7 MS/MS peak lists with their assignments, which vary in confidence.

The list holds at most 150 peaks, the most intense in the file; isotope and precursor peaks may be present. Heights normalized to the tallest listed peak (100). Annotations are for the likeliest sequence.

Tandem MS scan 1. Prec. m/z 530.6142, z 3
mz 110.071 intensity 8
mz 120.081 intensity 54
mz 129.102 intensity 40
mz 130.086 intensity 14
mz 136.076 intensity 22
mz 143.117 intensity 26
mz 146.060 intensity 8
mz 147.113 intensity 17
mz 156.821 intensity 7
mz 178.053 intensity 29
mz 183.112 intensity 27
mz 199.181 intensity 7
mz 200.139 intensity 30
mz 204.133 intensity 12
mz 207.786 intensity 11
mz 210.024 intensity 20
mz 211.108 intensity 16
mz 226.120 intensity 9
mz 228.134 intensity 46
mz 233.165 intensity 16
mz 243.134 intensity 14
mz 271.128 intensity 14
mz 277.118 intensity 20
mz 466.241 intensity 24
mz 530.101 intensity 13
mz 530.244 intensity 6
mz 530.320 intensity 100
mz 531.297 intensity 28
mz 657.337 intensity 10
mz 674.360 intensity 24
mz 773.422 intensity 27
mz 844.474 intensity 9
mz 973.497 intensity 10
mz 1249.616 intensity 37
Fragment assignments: y1 +K (147.113) | y5 (674.360) | y6 +V (773.422) | y7 +A (844.474) | y8 +E (973.497) | y10 +FE (1249.616) | b2 +IN (228.134) | y1-H2O (129.102) | y1-NH3 (130.086) | y5-NH3 (657.337) | b2-NH3 (211.108) | a2 (200.139) | int FE (277.118) | immonium F (120.081)
Plausible peptides:
  INIFEEAVNNNK(cam)K, probability 70%

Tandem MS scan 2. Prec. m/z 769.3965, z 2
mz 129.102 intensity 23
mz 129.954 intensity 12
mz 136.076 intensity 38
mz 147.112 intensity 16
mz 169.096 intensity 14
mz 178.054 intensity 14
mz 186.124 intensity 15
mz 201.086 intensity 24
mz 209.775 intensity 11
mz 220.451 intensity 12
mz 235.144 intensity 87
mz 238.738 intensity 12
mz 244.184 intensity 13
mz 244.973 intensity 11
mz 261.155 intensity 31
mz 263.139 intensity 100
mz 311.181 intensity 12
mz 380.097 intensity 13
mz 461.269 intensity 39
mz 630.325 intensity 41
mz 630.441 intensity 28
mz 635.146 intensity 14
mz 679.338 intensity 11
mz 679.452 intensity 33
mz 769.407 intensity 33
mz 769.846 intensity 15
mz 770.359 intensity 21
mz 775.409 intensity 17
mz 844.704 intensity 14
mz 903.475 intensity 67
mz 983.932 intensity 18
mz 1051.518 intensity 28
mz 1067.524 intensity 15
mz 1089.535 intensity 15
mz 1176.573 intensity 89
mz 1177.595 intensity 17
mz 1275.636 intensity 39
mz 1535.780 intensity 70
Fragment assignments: y1 +K (147.112) | y2 +N (261.155) | y4 +TV (461.269) | y9 (903.475) | y10 +E(cam) (1089.535) | y11 +S (1176.573) | y12 +V (1275.636) | b2 +VY (263.139) | y1-H2O (129.102) | a2 (235.144) | immonium Y (136.076)
Plausible peptides:
  VYVSE(cam)GTGNITVNK, probability 75%

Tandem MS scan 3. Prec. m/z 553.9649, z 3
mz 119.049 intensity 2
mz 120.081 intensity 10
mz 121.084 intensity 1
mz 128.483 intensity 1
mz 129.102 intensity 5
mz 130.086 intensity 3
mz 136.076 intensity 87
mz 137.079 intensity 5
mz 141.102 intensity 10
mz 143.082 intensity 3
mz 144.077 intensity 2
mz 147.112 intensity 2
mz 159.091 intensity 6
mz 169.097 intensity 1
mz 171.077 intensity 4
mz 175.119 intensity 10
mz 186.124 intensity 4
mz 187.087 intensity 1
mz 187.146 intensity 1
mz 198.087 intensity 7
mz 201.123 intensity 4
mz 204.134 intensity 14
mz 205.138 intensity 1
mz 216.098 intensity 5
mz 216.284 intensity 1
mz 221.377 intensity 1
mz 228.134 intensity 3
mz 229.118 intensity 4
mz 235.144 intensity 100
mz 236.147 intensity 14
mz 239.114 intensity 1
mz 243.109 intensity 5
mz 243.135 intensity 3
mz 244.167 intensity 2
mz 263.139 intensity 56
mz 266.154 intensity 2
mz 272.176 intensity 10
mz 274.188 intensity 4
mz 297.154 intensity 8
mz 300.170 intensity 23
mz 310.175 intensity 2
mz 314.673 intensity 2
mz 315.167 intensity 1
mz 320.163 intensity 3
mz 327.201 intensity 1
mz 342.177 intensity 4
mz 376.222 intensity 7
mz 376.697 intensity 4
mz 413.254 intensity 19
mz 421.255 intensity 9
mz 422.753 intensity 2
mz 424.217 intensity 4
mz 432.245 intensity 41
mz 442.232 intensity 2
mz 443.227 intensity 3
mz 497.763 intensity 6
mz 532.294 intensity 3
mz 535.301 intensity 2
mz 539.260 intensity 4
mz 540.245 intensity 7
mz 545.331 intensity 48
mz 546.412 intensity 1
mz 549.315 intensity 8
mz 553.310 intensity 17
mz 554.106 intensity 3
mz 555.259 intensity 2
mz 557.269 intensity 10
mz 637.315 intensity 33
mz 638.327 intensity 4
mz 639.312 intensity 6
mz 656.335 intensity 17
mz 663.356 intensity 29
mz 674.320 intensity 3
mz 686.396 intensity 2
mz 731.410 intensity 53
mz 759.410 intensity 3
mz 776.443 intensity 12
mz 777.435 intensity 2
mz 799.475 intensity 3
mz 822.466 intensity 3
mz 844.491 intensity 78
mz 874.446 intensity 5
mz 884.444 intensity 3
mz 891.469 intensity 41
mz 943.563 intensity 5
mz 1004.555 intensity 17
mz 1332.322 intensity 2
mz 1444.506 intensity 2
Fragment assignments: y1 +R (175.119) | y2 +V (274.188) | y3 +F (421.255) | y4 +Q (549.315) | y5 +N (663.356) | y6 +L (776.443) | y7 +D (891.469) | y8 +L (1004.555) | b2 +(cam)-GT (216.098) | b3 +V (315.167) | b4 +Q (443.227) | b5 +N (557.269) | b6 +V (656.335) | b8 +LD (884.444) | y4-NH3 (532.294) | y6-NH3 (759.410) | y7-NH3 (874.446) | b2-H2O (198.087) | b3-H2O (297.154) | b5-H2O (539.260) | b5-NH3 (540.245) | b6-H2O (638.327) | b6-NH3 (639.312) | int NVL (327.201) | int VQN (342.177) | int NVLD (442.232) | immonium F (120.081) | immonium F M+1 (121.084)
Plausible peptides:
  (cam)-GTVQNVLDLNQFVR, probability 55%

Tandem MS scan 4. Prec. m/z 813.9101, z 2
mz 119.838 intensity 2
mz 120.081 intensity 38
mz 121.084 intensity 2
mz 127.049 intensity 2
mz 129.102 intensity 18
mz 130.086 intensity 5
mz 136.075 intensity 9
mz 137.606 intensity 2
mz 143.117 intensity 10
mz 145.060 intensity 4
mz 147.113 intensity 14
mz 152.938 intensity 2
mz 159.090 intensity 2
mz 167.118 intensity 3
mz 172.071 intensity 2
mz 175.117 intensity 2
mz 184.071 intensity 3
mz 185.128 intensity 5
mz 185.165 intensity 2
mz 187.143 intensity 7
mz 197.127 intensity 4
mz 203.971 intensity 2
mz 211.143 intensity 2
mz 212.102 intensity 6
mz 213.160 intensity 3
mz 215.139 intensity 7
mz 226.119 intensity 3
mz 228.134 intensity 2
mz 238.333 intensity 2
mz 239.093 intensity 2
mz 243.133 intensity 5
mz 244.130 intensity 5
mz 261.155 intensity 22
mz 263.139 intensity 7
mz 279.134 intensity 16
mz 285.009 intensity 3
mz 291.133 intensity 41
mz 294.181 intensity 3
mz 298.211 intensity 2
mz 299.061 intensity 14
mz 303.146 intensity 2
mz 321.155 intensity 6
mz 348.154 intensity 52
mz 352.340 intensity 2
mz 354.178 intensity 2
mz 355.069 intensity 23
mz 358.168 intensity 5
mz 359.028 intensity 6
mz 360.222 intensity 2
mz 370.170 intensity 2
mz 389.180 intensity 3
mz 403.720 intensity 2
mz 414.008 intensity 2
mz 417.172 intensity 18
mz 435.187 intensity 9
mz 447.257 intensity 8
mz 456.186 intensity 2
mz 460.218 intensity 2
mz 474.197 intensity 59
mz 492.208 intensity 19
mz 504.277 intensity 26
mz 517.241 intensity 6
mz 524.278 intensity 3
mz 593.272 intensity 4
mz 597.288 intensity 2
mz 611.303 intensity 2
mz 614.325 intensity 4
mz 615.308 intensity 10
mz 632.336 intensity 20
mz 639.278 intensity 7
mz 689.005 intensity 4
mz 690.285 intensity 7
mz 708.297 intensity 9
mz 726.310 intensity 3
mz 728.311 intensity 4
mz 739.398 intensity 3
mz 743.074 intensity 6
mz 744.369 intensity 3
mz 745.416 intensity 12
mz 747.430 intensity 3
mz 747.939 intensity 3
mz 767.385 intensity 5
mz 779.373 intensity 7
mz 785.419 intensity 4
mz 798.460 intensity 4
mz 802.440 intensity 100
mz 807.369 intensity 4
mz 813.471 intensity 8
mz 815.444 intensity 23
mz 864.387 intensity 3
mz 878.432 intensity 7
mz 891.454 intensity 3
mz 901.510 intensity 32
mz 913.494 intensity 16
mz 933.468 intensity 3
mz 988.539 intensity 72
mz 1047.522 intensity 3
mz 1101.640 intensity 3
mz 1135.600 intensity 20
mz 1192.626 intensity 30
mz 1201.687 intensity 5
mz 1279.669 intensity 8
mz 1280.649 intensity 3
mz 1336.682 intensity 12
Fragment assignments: y1 +K (147.113) | y2 +N (261.155) | y3 +V (360.222) | y4 +S (447.257) | y5 +G (504.277) | y6 +Q (632.336) | y7 +L (745.416) | y8 +G (802.440) | y9 +V (901.510) | y10 +S (988.539) | y11 +F (1135.600) | y12 +G (1192.626) | y13 +S (1279.669) | y14 +G (1336.682) | b2 +(fo)-YV (291.133) | b3 +G (348.154) | b4 +S (435.187) | b5 +G (492.208) | b6 +F (639.278) | b7 +S (726.310) | y1-H2O (129.102) | y1-NH3 (130.086) | y2-NH3 (244.130) | y6-H2O (614.325) | y6-NH3 (615.308) | y8-NH3 (785.419) | b4-H2O (417.172) | b5-H2O (474.197) | b7-H2O (708.297) | b8-H2O (807.369) | b9-H2O (864.387) | a2 (263.139) | int GS-H2O (127.049) | int GS (145.060) | immonium F (120.081) | immonium Y (136.075) | immonium F M+1 (121.084)
Plausible peptides:
  (fo)-YVGSGFSVGLQGSVNK, probability 90%
Modified residues: formylation on the N-terminus
Calculated mass: 1625.8049 Da

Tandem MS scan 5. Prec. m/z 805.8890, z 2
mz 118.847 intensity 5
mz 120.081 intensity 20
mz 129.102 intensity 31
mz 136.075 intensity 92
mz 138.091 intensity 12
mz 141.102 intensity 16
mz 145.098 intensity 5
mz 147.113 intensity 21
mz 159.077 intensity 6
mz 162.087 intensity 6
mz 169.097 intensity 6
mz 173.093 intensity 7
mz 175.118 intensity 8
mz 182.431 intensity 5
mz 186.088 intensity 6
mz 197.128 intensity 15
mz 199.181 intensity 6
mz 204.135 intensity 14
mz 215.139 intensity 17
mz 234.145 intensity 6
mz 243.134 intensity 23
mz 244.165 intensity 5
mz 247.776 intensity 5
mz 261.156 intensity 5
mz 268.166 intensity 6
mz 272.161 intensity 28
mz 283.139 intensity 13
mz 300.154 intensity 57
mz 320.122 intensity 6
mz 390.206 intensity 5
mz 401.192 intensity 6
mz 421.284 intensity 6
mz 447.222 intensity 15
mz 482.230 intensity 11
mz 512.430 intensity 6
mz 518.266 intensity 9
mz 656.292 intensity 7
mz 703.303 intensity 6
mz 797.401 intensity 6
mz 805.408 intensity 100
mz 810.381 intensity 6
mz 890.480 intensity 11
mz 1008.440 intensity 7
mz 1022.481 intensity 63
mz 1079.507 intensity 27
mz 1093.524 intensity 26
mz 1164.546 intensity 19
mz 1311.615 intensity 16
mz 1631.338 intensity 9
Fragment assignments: y1 +K (147.113) | y2 +G (204.135) | y4 +DY (482.230) | y9 (1022.481) | y10 +A (1093.524) | y11 +A (1164.546) | y12 +F (1311.615) | b2 +IE(cam) (300.154) | b3 +F (447.222) | b4 +A (518.266) | y1-H2O (129.102) | a2 (272.161) | int AP-CO (141.102) | int AP (169.097) | int TI-H2O (197.128) | int TI (215.139) | int PDNTID (656.292) | immonium F (120.081) | immonium Y (136.075)
Plausible peptides:
  IE(cam)FAAPDNTIDYGK, probability 50%
  (cam)-IEFAAPDNTIDYGK, probability 20%

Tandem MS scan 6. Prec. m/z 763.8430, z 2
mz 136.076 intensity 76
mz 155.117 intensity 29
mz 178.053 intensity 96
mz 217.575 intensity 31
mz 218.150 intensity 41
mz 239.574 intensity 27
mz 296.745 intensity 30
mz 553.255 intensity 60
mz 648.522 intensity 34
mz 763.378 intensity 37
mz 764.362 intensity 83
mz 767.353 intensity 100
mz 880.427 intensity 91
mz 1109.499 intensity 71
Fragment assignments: y2 +AK (218.150) | y4 +D(cam)Y (553.255) | y6 +DV (767.353) | y7 +I (880.427) | y9 +DN (1109.499) | immonium Y (136.076)
Plausible peptides:
  GGVGM(ox)DNIDVD(cam)YAK, probability 35%

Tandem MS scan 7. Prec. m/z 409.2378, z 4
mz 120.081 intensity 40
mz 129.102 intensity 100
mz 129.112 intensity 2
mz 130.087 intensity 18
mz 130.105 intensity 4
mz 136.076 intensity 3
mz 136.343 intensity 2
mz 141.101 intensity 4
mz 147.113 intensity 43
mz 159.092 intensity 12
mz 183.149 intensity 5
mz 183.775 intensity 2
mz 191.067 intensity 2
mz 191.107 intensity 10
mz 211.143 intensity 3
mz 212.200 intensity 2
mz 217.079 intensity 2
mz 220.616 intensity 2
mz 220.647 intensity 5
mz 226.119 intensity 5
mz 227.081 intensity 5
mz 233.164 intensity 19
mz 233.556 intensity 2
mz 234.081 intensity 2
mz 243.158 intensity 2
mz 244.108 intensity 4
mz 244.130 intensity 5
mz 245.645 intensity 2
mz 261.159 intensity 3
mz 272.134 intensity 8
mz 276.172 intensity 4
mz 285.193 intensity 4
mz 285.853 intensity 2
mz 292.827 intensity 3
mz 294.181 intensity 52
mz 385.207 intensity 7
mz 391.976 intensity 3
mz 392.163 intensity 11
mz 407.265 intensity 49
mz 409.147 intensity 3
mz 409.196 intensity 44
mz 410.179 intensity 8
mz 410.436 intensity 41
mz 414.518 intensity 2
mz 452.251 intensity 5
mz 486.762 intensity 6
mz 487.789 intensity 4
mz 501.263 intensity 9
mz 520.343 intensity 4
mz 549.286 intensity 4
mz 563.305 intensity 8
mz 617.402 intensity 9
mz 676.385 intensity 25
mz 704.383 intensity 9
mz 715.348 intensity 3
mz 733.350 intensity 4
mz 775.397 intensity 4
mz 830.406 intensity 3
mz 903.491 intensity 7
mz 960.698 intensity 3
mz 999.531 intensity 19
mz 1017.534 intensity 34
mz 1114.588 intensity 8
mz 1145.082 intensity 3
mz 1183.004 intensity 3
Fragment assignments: y1 +K (147.113) | y2 +F (294.181) | y3 +L (407.265) | y5 +PL (617.402) | y8 2+ +DKN (487.789) | b2 +(cam)-VK (285.193) | b6 (775.397) | b7 +K (903.491) | b7 2+ (452.251) | b8 +N (1017.534) | b9 +P (1114.588) | y1-NH3 (130.087) | y2-H2O (276.172) | b8-H2O (999.531) | b9-NH3 2+ (549.286) | a1 (129.102) | int PL-CO (183.149) | int PL (211.143) | int LF-CO (233.164) | int KD (244.130) | int LF (261.159) | immonium F (120.081) | a1 M+1 (130.105)
Plausible peptides:
  (cam)-VKDLFDKNPLLFK, probability 55%
  VKD(cam)LFDKNPLLFK, probability 10%
  VK(cam)DLFDKNPLLFK, probability 5%

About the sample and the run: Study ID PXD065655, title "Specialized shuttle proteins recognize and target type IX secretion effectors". Sample species: Flavobacterium johnsoniae. Proteins were digested with trypsin. Instrument used: Q Exactive Plus. Processing: isotope clusters collapsed and converted to charge 1; other peaks left as measured.